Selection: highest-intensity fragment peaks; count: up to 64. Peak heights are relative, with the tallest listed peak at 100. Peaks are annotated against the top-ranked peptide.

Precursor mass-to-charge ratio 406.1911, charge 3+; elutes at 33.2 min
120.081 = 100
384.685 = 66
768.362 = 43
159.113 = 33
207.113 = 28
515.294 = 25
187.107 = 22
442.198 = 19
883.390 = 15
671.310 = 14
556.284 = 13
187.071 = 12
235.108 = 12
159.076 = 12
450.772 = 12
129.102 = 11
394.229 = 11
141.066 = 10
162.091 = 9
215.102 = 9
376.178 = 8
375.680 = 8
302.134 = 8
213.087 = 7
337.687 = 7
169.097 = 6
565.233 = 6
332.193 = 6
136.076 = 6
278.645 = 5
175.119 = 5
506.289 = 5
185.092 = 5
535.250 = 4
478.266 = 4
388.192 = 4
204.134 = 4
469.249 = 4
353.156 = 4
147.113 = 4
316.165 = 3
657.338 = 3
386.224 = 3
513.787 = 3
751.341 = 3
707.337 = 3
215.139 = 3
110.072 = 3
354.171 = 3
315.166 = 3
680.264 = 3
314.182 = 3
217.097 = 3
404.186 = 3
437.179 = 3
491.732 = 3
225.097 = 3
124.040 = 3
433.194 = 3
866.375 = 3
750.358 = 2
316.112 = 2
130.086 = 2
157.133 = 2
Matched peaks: 147.113 (y1) | 204.134 (y2) | 332.193 (y3) | 469.249 (y4) | 556.284 (y5) | 278.645 (y5^2) | 671.310 (y6) | 768.362 (y7) | 384.685 (y7^2) | 883.390 (y8) | 442.198 (y8^2) | 491.732 (y9^2) | 535.250 (y10^2) | 235.108 (b2) | 129.102 (y1-H2O) | 130.086 (y1-NH3) | 187.107 (y2-NH3) | 314.182 (y3-H2O) | 315.166 (y3-NH3) | 750.358 (y7-H2O) | 751.341 (y7-NH3) | 375.680 (y7-H2O^2) | 433.194 (y8-H2O^2) | 217.097 (b2-H2O) | 316.165 (b3-H2O) | 207.113 (a2) | 185.092 (int DP-CO) | 213.087 (int DP) | 215.102 (int VD) | 225.097 (int SH) | 302.134 (int SVD) | 353.156 (int SHQ) | 437.179 (int PDSH) | 565.233 (int PDSHQ) | 110.072 (Imm-H) | 120.081 (Imm-F)
Best match: FSVDPDSHQGK, near certain, 99%
Modified residues: none
Elemental formula: C52H77N15O19
Precursor mass error: -0.4 ppm
Matched intensity: 69%
Cleavages seen: 10 of 10
From protein: Glutamine--tRNA ligase (QARS1, P47897)
Taxon: Homo sapiens
Neutral mass: 1215.551 Da

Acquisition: The biological source of the sample is Homo sapiens. Ions fragmented via HCD.